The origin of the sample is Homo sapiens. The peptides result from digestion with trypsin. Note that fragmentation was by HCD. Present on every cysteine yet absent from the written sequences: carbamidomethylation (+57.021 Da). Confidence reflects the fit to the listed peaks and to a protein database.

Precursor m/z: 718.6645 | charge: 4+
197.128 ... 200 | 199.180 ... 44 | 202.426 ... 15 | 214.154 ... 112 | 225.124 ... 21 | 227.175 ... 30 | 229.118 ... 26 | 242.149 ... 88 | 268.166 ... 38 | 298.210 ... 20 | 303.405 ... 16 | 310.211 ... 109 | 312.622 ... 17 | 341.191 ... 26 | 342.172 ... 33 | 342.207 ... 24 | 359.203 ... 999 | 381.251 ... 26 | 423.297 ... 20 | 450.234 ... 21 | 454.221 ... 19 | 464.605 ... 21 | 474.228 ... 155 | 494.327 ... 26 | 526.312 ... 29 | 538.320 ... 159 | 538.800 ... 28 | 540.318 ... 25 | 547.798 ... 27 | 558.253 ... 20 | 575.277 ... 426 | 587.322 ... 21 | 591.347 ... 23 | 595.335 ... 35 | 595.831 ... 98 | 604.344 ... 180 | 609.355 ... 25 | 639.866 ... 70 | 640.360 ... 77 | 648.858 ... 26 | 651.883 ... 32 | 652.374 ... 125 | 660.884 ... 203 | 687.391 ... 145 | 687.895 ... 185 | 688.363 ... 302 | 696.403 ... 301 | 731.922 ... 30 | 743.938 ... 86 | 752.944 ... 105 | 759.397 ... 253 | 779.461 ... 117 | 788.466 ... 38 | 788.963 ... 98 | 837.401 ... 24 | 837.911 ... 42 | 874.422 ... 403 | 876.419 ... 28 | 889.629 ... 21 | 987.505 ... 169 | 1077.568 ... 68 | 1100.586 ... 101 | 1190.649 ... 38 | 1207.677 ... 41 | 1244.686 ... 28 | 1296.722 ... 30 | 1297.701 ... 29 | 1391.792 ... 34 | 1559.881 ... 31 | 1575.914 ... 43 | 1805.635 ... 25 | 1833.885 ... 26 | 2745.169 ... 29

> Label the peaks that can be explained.
359.203 [y3 +PSR], 474.228 [y4 +D], 575.277 [y5 +T], 688.363 [y6 +L], 759.397 [y7 +A], 874.422 [y8 +D], 987.505 [y9 +L], 1100.586 [y10 +L], 1296.722 [y12 +PV], 648.858 [y12^2], 242.149 [b2 +QI], 547.798 [b10^2], 1207.677 [b11 +I], 604.344 [b11^2], 660.884 [b12^2 +L], 1391.792 [b13 +A], 696.403 [b13^2], 752.944 [b14^2 +I], 1575.914 [b15 +A], 788.466 [b15^2], 341.191 [y3-H2O], 342.172 [y3-NH3], 558.253 [y5-NH3], 731.922 [y14-H2O^2], 225.124 [b2-NH3], 1077.568 [b10-NH3], 538.800 [b10-H2O^2], 1190.649 [b11-NH3], 595.335 [b11-H2O^2], 595.831 [b11-NH3^2], 651.883 [b12-H2O^2], 652.374 [b12-NH3^2], 687.391 [b13-H2O^2], 687.895 [b13-NH3^2], 743.938 [b14-H2O^2], 779.461 [b15-H2O^2], 214.154 [a2], 197.128 [internal-PV], 199.180 [internal-IL-CO], 227.175 [internal-IL], 229.118 [internal-LD], 268.166 [internal-APV], 298.210 [internal-ILA], 310.211 [internal-PVL], 381.251 [internal-IAPV], 423.297 [internal-PVLL], 538.320 [internal-PVLLD], 609.355 [internal-PVLLDA]

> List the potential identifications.
QIGSVIRNPEILAIAPVLLDALTDPSR
Chance of being right: 0.99

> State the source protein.
Stalled ribosome sensor GCN1 (GCN1, Q92616), residues 1564 to 1590.

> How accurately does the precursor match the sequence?
From the calculated m/z, 718.6630, an error of +2.1 ppm follows.

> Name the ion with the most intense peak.
The ion y3 accounts for m/z 359.203: the last 3 residues (PSR), charge 1+.

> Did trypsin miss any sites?
The enzyme failed to cut after R7, giving a count of 1.